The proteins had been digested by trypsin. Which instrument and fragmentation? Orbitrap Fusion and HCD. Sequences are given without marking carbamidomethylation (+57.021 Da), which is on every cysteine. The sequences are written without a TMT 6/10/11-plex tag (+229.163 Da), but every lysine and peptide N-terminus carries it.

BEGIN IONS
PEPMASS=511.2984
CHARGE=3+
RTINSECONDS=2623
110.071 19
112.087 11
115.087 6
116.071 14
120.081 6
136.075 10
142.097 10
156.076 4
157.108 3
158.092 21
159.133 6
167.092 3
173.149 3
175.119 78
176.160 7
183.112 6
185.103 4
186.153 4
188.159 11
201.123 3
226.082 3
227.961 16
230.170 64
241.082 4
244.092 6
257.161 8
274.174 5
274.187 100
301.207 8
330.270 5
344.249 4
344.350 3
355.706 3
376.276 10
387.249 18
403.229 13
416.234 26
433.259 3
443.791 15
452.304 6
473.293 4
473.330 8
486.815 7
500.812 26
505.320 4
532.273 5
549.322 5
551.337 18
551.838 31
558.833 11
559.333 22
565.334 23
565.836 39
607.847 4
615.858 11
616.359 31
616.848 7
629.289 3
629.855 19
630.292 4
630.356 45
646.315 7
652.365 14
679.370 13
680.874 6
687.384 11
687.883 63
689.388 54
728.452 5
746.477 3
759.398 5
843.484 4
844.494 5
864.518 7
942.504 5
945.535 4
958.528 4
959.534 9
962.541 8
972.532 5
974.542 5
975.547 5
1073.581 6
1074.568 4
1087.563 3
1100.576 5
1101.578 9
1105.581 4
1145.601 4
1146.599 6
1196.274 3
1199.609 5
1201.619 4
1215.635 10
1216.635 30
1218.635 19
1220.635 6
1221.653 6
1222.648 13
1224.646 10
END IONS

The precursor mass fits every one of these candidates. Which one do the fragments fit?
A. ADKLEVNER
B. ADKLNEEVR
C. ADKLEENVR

B

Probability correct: 99%
What each peak is: {"immonium R-NH3": 112.09, "y1-H2O": 157.11, "y1-NH3": 158.09, "y1": 175.12, "tag ion": 230.17, "y2-NH3": 257.16, "y2": 274.19, "b1": 301.21, "b3²⁺": 387.25, "y3": 403.23, "b2": 416.23, "b4²⁺": 443.79, "b5²⁺": 500.81, "y4": 532.27, "y7²⁺": 558.83, "b6²⁺": 565.33, "y5-NH3": 629.29, "b7²⁺": 629.86, "y5": 646.32, "y6": 759.40}